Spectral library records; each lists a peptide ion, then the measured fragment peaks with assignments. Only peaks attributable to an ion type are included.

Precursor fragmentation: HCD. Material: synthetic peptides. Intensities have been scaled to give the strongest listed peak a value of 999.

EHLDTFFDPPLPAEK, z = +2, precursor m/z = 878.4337
147.113 24 y1
169.098 10 int(PA)
239.114 14 a2
249.098 144 b2-H2O
258.145 19 y2-H2O
267.109 300 b2
276.156 28 y2
298.140 34 int(PAE)
308.198 16 int(PPL)
347.192 19 y3
362.182 46 b3-H2O
380.193 187 b3
426.235 15 y4-H2O
444.245 419 y4
476.285 11 int(PPLPA)
477.208 81 b4-H2O
495.220 81 b4
557.329 14 y5
578.256 81 b5-H2O
596.267 52 b5
605.329 22 int(PPLPAE)
654.382 34 y6
715.341 17 a6
725.325 65 b6-H2O
733.427 29 y7-H2O
743.337 74 b6
751.434 999 y7
813.912 38 y14^2+
814.412 43 y14^2+ M+1
866.460 64 y8
869.427 125 parent-H2O^2+
869.929 160 parent-H2O^2+ M+1
872.395 26 b7-H2O
890.403 50 b7
987.420 149 b8-H2O
1005.430 320 b8
1013.530 80 y9
1102.488 12 b9
1160.599 60 y10
1261.647 45 y11
1262.651 46 y11 M+1
1294.607 21 b11-H2O
1312.622 62 b11
1376.675 92 y12
1489.760 87 y13
1490.758 96 y13 M+1
Confidence: 99%

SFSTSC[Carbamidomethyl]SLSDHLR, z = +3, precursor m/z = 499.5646
120.081 17 F immonium
175.119 11 y1
207.113 350 a2
235.108 157 b2
322.139 22 b3
414.217 10 y7^2+
470.556 31 y12^3+
493.559 205 parent-H2O^3+
494.237 34 y8^2+
537.752 85 y9^2+
540.290 12 y4
588.277 112 y10^2+
622.786 67 y11-H2O^2+
627.320 26 y5
631.793 999 y11^2+
705.327 25 y12^2+
Confidence: 99%

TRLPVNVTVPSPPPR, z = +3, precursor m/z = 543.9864
157.097 71 int(PS-CO)
167.082 20 int(PS-H2O)
169.134 17 int(PV-CO)
173.129 19 int(VT-CO)
175.119 27 y1
183.113 40 int(VT-H2O)
185.092 80 int(PS)
186.124 15 b3^2+
195.113 14 int(PP)
197.129 17 int(PV)
201.124 17 int(VT)
214.118 17 int(VN)
233.642 217 y4^2+
234.650 40 b4^2+
241.130 22 b2-NH3
255.145 18 y2-NH3
258.156 26 b2
272.172 20 y2
311.170 21 int(PVN)
325.685 104 y6^2+
332.693 11 b6-NH3^2+
341.206 68 b6^2+
352.198 61 y3-NH3
369.225 81 y3
371.240 81 b3
390.739 32 b7^2+
432.259 62 b8-H2O^2+
441.265 37 b8^2+
449.251 116 y4-NH3
466.277 339 y4
468.292 15 b4
536.284 11 y5-NH3
539.366 37 a5
553.309 128 y5
567.362 186 b5
632.352 65 y6-H2O
650.362 999 y6
653.410 17 a6
664.383 12 b6-NH3
681.404 342 b6
749.432 53 y7
752.478 51 a7
780.473 61 b7
850.477 40 y8
853.528 43 a8
863.510 256 b8-H2O
881.521 99 b8
952.593 153 a9
980.590 56 b9
Confidence: 99%